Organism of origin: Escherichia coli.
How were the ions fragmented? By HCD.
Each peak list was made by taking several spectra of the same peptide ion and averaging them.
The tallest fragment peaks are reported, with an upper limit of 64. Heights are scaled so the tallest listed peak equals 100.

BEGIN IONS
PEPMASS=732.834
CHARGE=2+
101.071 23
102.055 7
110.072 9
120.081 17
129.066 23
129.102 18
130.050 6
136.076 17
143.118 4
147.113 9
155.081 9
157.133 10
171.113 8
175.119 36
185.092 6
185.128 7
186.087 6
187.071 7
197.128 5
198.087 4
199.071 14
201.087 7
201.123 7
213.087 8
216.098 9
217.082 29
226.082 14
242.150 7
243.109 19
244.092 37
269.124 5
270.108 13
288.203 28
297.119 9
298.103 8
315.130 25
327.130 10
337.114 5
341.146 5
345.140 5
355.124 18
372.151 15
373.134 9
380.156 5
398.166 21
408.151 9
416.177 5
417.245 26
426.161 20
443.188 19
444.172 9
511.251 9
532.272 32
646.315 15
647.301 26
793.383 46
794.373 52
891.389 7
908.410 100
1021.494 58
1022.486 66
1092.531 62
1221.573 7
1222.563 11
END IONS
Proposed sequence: GAN[Deamidated]EAIDFNDELR 99%
Modified residues: deamidation on N3
Species: Escherichia coli
Fragment annotation:
- 175.119: y1
- 288.203: y2
- 417.245: y3
- 532.272: y4
- 646.315: y5
- 793.383: y6
- 908.410: y7
- 1021.494: y8
- 511.251: y8²⁺
- 1092.531: y9
- 1221.573: y10
- 129.066: b2
- 244.092: b3
- 373.134: b4
- 444.172: b5
- 891.389: y7-NH3
- 226.082: b3-H2O
- 355.124: b4-H2O
- 426.161: b5-H2O
- 101.071: a2
- 216.098: a3
- 345.140: a4
- 416.177: a5
- 157.133: AI-CO internal
- 185.128: AI internal
- 187.071: AN[Deamidated] internal
- 201.087: EA internal
- 102.055: immonium E
- 120.081: immonium F
- 1022.486: y8 isotope